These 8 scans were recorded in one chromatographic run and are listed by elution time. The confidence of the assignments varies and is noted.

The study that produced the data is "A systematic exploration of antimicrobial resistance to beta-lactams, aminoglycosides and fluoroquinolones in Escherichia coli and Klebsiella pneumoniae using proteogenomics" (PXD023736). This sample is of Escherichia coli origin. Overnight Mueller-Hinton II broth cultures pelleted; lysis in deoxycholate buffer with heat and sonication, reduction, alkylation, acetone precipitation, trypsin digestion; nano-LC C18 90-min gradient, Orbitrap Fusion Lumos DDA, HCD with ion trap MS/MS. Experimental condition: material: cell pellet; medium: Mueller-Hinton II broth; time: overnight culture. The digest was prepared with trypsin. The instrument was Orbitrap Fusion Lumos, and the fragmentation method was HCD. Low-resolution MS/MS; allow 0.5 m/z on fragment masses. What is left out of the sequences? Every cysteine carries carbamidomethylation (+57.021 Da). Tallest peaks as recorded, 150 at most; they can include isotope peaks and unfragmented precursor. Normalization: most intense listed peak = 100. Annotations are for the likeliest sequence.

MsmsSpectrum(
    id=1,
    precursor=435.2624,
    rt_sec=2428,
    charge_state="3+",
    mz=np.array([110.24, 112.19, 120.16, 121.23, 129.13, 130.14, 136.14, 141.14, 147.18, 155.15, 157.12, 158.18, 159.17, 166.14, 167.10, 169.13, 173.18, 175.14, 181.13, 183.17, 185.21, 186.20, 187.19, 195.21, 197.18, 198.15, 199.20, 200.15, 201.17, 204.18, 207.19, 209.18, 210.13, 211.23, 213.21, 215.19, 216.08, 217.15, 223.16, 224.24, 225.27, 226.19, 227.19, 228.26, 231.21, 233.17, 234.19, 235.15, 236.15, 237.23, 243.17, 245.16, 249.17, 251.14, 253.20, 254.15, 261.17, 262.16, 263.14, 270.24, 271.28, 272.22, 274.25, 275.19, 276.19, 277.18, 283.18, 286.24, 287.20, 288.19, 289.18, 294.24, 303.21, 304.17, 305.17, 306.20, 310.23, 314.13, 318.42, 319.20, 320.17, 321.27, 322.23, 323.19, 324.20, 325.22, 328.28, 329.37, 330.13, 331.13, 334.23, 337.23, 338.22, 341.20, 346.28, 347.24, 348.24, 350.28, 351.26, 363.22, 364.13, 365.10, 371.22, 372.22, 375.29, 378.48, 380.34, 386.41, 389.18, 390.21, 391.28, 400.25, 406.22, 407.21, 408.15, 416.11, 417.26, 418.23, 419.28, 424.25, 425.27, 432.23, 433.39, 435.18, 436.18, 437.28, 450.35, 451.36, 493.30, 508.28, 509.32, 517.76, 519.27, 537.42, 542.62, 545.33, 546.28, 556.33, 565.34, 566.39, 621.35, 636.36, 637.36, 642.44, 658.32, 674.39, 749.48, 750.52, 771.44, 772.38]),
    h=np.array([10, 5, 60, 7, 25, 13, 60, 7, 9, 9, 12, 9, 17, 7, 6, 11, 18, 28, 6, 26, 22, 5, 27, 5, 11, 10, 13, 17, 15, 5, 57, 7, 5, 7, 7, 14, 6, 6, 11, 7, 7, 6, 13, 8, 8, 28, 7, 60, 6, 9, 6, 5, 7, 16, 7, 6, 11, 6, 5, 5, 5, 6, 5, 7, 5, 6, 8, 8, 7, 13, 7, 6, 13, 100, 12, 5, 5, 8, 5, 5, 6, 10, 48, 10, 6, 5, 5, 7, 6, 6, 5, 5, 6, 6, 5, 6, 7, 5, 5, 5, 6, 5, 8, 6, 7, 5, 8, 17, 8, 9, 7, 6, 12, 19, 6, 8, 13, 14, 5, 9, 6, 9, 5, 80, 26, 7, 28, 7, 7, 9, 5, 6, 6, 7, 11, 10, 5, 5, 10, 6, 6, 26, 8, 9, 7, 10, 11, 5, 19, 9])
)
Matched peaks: 147.18 y(1) +K; 303.21 y(2) +R; 450.35 y(3) +F; 565.34 y(4) +D; 636.36 y(5) +A; 749.48 y(6) +I; 322.23 y(8)(3+) +TL; 341.20 b(3) +QVL; 129.13 y(1)-H2O; 424.25 b(4)-H2O; 200.15 a(2); 432.23 y(3)-H2O or y(7)(2+); 120.16 immonium F; 451.36 y(3) M+1; 637.36 y(5) M+1; 750.52 y(6) M+1
Interpretation: QVLTLIADFRK
Chance of being right: 90%
Bond coverage: 7 of 10

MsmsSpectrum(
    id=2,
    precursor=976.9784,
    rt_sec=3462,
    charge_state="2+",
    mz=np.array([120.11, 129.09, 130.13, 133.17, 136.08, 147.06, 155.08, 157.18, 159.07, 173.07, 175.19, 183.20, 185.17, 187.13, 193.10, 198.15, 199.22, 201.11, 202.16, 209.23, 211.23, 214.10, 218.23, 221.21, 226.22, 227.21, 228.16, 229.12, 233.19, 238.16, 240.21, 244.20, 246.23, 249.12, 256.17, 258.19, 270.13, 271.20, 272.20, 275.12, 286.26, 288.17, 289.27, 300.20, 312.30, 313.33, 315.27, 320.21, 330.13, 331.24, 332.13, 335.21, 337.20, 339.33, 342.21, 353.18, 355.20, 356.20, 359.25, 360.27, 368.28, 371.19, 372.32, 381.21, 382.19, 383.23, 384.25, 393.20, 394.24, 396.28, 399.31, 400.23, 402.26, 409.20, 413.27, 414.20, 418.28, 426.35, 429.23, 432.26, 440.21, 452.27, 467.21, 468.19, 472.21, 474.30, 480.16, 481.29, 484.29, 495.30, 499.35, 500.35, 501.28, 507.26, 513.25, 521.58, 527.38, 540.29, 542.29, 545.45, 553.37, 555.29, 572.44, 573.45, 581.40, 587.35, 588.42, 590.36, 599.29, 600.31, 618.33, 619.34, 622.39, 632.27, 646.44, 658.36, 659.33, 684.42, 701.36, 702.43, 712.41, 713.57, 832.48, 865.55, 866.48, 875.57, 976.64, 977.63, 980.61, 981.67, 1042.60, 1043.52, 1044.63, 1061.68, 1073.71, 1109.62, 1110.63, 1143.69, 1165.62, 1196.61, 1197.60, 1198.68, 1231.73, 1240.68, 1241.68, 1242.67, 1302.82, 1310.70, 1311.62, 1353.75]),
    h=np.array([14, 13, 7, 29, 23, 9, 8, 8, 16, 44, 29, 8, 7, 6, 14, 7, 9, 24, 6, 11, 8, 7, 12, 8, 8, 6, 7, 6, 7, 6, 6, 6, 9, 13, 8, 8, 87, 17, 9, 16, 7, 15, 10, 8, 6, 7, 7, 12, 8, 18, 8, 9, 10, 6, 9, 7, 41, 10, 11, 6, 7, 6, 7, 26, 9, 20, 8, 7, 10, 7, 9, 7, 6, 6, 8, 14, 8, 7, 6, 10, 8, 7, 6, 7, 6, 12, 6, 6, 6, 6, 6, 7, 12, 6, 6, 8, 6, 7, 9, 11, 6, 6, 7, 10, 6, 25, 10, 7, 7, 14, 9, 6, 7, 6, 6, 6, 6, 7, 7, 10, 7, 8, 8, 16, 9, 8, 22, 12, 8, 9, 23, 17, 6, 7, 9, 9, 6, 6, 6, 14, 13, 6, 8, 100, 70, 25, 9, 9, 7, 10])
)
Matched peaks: -
Interpretation: unassigned

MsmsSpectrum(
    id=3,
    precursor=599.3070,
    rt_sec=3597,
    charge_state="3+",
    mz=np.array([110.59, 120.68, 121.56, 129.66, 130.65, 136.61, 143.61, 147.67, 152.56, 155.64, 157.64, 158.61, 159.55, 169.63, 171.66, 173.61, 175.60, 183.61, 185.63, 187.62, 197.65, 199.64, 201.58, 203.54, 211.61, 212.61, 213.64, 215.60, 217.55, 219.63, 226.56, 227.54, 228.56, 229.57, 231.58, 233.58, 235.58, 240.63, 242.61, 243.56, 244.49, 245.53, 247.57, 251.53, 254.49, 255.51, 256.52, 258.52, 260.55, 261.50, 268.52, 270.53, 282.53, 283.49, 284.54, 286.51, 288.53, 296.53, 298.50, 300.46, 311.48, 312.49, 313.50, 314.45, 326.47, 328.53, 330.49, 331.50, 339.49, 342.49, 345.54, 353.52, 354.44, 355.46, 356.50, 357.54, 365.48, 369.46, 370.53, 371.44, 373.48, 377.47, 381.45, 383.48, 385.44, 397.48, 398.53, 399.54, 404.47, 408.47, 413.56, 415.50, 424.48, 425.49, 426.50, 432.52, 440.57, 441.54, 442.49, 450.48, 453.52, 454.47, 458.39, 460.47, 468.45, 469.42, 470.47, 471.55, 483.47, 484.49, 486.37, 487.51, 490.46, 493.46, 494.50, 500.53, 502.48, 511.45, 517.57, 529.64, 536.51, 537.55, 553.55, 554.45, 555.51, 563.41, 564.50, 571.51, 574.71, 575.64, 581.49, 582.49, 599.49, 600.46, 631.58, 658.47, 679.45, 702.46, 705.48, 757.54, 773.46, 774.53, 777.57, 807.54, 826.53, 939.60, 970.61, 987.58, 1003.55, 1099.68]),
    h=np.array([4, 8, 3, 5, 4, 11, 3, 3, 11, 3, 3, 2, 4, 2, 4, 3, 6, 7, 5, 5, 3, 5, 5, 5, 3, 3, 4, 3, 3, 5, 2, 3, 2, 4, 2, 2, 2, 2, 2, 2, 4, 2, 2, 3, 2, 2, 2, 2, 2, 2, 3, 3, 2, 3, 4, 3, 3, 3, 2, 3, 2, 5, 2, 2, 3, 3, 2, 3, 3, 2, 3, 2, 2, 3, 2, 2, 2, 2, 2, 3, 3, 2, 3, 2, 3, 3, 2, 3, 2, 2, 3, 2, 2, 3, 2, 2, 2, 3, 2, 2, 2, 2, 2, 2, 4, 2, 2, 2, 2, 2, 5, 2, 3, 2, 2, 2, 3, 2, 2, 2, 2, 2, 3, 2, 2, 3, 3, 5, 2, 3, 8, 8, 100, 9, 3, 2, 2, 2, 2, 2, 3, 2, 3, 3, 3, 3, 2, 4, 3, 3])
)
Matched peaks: -
Interpretation: not identified

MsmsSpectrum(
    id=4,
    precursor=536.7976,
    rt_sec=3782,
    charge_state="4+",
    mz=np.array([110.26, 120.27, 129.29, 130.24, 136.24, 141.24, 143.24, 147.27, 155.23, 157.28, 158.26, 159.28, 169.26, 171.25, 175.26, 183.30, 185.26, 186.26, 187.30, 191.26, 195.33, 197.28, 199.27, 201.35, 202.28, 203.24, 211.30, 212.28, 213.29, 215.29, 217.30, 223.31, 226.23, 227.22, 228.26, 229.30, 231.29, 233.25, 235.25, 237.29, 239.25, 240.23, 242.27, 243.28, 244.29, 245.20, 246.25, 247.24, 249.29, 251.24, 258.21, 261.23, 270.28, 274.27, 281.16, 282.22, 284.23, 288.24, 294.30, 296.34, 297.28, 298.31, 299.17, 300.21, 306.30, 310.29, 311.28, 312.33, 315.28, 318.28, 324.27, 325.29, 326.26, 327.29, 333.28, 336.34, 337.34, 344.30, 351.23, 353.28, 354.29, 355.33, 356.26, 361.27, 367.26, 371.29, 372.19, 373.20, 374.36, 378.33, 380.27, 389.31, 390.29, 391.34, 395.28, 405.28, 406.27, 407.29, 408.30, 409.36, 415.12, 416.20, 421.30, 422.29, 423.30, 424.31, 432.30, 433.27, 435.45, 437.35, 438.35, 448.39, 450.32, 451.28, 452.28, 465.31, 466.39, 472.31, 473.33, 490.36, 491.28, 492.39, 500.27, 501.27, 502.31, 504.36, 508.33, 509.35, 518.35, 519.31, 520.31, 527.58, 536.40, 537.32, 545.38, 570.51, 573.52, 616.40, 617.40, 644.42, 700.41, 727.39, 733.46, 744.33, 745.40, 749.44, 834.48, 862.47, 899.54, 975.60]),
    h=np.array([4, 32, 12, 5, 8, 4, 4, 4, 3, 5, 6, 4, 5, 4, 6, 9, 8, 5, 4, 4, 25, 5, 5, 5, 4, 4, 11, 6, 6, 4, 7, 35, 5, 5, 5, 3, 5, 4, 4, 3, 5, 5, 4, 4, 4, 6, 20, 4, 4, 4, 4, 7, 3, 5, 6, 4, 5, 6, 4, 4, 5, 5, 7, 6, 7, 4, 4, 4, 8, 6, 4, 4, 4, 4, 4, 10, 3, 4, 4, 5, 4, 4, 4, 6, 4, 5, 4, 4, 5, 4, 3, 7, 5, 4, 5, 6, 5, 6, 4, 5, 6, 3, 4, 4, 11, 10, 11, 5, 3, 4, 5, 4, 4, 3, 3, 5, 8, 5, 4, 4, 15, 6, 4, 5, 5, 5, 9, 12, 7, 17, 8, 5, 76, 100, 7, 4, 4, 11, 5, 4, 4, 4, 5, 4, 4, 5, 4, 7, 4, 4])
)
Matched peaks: 175.26 y(1) +R; 246.25 y(2) +A; 361.27 y(3) +D; 432.30 y(4) +A; 545.38 y(5) +L; 616.40 y(6) +A; 744.33 y(7) +Q; 333.28 b(3) +NAF; 899.54 b(8); 644.42 b(11)(2+) +KEM; 120.27 immonium F; 617.40 y(6) M+1
Interpretation: NAFRPLTVKEMIQALADAR
Chance of being right: 90%
Bond coverage: 10 of 18

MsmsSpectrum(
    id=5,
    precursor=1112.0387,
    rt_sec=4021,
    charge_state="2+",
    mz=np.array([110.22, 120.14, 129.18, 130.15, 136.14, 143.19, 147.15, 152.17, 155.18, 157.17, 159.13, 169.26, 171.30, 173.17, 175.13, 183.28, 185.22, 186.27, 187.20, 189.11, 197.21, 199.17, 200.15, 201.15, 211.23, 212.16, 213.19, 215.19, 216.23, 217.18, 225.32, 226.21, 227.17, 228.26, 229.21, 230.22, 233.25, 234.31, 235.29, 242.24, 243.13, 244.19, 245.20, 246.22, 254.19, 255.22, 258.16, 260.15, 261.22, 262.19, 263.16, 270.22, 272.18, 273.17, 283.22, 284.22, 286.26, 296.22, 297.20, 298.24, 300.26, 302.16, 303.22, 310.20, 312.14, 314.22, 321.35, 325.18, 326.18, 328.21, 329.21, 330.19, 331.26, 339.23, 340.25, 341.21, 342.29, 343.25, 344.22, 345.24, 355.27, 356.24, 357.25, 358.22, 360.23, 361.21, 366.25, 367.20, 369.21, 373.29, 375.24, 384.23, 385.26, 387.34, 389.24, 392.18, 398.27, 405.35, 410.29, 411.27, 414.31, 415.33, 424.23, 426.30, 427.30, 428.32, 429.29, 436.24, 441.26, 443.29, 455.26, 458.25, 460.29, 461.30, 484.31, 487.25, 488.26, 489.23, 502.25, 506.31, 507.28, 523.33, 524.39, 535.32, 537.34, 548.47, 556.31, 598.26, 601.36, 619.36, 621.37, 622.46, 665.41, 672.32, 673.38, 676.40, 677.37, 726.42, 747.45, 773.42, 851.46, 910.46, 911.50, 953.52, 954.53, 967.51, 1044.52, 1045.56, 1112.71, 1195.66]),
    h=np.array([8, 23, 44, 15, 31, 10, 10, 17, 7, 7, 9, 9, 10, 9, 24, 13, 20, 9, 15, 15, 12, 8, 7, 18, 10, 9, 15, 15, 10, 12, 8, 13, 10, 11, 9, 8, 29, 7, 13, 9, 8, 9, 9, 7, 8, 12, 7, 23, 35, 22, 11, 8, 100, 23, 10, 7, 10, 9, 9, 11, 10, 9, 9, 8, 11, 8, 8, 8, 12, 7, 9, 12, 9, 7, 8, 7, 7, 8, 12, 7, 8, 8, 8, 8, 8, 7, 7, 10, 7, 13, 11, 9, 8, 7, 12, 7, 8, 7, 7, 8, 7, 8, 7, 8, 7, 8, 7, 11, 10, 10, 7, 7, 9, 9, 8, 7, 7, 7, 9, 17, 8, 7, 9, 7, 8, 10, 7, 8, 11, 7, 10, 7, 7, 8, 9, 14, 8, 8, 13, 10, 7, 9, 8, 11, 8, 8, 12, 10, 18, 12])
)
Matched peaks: 147.15 y(1) +K; 262.19 y(2) +D; 375.24 y(3) +I; 506.31 y(4) +M; 619.36 y(5) +L; 676.40 y(6) +G; 747.45 y(7) +A; 910.46 y(8) +Y; 189.11 b(2) +GM; 260.15 b(3) +A; 460.29 b(5) +AE; 129.18 y(1)-H2O; 244.19 y(2)-H2O; 358.22 y(3)-NH3; 488.26 y(4)-H2O; 601.36 y(5)-H2O; 303.22 a(4); 120.14 immonium F; 136.14 immonium Y; 507.28 y(4) M+1; 677.37 y(6) M+1
Interpretation: GMAAEGNTYTGFLYAGLMIDK
Chance of being right: 90%
Bond coverage: 11 of 20

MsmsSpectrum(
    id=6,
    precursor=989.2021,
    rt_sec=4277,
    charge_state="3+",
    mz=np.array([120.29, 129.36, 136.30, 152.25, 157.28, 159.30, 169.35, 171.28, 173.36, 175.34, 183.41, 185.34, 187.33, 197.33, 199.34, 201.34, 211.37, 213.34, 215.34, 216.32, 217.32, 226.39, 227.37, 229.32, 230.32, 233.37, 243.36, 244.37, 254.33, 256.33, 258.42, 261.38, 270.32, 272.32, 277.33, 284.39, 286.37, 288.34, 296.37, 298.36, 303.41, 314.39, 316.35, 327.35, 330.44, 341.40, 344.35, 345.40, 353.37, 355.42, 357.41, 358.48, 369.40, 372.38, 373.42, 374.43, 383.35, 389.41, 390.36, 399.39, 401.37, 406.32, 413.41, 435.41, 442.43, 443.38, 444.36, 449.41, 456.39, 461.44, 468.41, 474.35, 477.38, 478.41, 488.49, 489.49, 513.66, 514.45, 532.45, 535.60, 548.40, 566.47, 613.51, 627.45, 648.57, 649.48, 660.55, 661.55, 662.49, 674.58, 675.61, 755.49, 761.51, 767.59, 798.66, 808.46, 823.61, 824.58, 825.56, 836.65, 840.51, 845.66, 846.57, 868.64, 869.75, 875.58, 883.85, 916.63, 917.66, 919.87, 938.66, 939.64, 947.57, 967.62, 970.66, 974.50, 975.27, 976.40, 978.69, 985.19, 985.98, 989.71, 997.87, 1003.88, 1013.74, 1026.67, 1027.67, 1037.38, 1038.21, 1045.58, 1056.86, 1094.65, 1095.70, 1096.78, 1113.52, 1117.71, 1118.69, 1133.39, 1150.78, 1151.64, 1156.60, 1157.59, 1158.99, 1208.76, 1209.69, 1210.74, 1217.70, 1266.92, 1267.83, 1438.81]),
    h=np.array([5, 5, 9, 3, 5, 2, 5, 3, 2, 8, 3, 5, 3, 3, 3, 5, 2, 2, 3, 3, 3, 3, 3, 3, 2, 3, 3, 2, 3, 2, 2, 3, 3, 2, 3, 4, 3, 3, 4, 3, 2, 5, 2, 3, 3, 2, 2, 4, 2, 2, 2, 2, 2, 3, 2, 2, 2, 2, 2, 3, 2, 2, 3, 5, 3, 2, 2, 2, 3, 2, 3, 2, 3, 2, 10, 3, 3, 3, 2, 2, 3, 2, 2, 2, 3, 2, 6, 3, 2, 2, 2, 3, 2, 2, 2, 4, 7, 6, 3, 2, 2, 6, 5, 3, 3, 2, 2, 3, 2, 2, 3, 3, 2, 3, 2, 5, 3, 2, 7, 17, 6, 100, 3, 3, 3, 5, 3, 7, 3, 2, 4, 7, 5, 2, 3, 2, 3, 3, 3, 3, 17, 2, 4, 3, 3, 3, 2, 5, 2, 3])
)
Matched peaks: -
Interpretation: not identified

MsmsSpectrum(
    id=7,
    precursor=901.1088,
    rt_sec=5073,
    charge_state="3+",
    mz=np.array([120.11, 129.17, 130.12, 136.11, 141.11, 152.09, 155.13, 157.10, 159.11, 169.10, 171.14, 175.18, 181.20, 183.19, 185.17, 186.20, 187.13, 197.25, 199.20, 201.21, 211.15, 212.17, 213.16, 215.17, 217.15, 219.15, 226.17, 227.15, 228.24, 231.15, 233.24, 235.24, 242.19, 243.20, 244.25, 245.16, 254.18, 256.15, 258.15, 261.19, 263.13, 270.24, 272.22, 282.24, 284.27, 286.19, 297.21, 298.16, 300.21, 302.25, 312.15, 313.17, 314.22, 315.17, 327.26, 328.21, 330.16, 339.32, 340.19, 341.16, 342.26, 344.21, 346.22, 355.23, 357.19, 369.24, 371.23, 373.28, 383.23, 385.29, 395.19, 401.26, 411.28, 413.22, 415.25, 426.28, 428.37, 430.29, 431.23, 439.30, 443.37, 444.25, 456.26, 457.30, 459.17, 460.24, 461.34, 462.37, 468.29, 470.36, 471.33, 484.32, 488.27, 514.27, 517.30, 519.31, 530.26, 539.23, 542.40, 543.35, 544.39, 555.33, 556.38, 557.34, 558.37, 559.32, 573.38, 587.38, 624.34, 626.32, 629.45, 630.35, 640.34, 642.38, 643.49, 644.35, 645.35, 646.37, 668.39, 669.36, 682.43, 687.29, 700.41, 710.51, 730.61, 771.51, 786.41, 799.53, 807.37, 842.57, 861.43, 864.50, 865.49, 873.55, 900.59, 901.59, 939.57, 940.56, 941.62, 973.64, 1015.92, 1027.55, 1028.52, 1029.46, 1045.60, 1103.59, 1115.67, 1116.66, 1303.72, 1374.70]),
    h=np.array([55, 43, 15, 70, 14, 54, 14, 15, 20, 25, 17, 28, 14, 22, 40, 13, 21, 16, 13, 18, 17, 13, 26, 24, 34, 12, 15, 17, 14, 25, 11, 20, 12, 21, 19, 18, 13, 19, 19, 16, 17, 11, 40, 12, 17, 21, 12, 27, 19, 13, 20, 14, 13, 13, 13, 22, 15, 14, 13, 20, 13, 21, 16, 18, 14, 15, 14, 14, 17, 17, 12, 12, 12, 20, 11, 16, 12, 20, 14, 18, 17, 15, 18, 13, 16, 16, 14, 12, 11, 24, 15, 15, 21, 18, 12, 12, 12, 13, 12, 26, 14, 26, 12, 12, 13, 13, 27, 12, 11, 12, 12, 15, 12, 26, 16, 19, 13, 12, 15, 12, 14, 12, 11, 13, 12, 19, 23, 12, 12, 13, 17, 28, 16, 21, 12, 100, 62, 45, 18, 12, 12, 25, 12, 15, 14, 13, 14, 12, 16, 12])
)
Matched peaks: 175.18 y(1) +R; 861.43 y(7); 1045.60 y(9) +AL; 807.37 y(14)(2+); 1029.46 y(18)(2+); 341.16 b(3) +DQP; 644.35 b(6) +VGF; 771.51 b(14)(2+); 864.50 b(16)(2+) +DA; 626.32 b(6)-H2O; 120.11 immonium F
Interpretation: DQPVGFMLLSGQHMDALFIDPDVR
Chance of being right: 60%

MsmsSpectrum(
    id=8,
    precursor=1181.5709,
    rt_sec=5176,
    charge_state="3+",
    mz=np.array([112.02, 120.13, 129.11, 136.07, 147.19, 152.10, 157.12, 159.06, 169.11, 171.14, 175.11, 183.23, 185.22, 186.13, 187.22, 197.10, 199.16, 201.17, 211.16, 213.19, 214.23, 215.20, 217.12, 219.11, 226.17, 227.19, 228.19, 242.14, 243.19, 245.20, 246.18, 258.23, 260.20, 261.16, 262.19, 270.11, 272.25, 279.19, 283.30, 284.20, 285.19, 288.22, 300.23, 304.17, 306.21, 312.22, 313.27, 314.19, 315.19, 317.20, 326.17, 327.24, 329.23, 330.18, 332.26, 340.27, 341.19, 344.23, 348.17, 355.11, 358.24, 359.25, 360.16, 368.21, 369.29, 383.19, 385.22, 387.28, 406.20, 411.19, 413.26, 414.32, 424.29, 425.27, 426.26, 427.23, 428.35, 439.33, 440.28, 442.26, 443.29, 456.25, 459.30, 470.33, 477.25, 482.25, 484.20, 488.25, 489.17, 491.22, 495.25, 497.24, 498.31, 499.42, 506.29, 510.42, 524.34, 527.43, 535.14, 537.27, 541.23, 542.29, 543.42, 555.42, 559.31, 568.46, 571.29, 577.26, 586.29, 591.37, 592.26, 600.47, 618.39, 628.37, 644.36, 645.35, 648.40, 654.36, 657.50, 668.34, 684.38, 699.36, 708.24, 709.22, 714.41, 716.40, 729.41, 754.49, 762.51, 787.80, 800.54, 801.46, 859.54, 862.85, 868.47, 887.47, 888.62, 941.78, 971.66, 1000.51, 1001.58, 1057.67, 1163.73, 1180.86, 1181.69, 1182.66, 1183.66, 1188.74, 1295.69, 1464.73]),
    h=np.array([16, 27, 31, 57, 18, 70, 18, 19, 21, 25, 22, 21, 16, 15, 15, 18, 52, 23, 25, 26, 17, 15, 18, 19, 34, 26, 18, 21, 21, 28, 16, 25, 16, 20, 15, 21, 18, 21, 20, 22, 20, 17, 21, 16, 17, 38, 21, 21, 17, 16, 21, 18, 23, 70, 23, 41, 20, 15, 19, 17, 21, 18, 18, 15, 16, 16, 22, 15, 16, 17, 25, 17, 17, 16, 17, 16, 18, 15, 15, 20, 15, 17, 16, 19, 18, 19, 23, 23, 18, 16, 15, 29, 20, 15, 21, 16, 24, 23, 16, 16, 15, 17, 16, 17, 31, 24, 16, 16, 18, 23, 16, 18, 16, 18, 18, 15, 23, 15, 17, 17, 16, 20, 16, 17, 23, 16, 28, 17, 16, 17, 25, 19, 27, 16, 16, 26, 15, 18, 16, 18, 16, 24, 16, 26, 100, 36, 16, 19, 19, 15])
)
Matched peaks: -
Interpretation: unassigned